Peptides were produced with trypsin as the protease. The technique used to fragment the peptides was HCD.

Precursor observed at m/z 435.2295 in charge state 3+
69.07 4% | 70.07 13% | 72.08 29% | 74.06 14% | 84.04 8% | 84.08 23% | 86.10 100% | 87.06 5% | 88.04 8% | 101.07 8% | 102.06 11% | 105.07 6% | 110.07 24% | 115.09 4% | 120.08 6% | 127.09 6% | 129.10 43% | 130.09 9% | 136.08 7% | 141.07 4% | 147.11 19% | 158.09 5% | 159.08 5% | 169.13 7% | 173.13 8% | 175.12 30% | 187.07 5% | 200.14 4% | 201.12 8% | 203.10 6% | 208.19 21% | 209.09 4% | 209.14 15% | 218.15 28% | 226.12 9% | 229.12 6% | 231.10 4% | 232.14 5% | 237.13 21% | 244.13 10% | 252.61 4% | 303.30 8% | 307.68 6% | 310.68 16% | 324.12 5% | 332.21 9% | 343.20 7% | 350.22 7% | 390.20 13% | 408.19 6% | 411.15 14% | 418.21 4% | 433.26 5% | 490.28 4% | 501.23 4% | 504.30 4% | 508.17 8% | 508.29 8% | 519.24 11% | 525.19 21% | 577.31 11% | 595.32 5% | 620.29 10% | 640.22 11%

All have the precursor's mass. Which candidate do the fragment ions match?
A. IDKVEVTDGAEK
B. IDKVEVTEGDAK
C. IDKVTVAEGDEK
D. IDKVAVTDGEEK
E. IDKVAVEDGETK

B, peptide IDKVEVTEGDAK. Matching b and y ions: 5 for A, 7 for B, 3 for C, 4 for D and 3 for E.

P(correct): 99%
Marked peaks: L/I immonium at 86.10 | y1-H2O at 129.10 | V immonium at 72.08 | y2 at 218.15 | K-NH3 immonium at 84.08 | y1 at 147.11 | y1²⁺ at 74.06 | y4 at 390.20 | E immonium at 102.06 | y5 at 519.24 | y6 at 620.29 | y1-NH3 at 130.09 | D immonium at 88.04 | a2 at 201.12 | E-H2O immonium at 84.04 | int. DKV at 343.20 | b2 at 229.12 | y2-H2O at 200.14 | y5-H2O at 501.23
Probable co-eluting peptide: HVLTGSADNSC(mmts)R (3+), giving y1 at 175.12 | b2 at 237.13 | y2 at 324.12 | b3 at 350.22 | y3 at 411.15 | b5 at 508.29 | y4 at 525.19 | b6 at 595.32 | y5 at 640.22